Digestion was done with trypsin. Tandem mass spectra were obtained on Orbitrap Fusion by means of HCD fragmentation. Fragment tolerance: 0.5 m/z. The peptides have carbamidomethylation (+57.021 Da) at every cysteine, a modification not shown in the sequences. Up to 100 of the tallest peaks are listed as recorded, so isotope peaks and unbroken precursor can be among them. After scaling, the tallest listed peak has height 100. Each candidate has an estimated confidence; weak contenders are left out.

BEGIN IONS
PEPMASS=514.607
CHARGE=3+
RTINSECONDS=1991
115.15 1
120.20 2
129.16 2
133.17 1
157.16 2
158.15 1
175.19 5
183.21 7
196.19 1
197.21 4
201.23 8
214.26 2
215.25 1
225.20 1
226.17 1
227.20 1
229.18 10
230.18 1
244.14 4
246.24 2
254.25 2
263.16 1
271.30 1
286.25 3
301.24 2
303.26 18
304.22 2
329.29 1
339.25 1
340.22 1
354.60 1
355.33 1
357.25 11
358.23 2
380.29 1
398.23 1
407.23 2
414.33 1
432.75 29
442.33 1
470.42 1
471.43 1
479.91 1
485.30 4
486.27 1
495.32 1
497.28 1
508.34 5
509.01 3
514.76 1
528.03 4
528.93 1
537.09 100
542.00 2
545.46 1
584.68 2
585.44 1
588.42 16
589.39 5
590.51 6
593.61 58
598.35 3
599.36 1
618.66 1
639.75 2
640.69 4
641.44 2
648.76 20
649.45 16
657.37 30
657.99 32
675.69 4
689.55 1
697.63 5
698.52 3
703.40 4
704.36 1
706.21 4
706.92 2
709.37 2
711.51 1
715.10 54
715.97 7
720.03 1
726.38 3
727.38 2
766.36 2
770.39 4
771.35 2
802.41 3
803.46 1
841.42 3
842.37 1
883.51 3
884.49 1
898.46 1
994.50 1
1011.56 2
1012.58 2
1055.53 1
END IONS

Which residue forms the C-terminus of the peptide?
Residue: arginine (R).

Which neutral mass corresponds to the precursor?
1540.799 Da; that is (m/z − 1.00728) times 3.

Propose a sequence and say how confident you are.
LDQLGGRVDGVEQR
Confidence: 99%

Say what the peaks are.
157.16 y1-H2O | 175.19 y1 | 201.23 a2 | 229.18 b2 | 286.25 y2-NH3 | 303.26 y2 | 357.25 b3 | 358.23 b3 iso1 | 432.75 y12-H2O+++ | 508.34 y9++ | 537.09 y10++ | 588.42 y5 | 589.39 y5 iso1 | 593.61 y11++ | 648.76 y12-H2O++ or y12-NH3++ | 657.37 y12++ | 703.40 y6 | 704.36 y6 iso1 | 715.10 y13++ | 802.41 y7 | 803.46 y7 iso1 | 1011.56 b10 | 1012.58 b10 iso1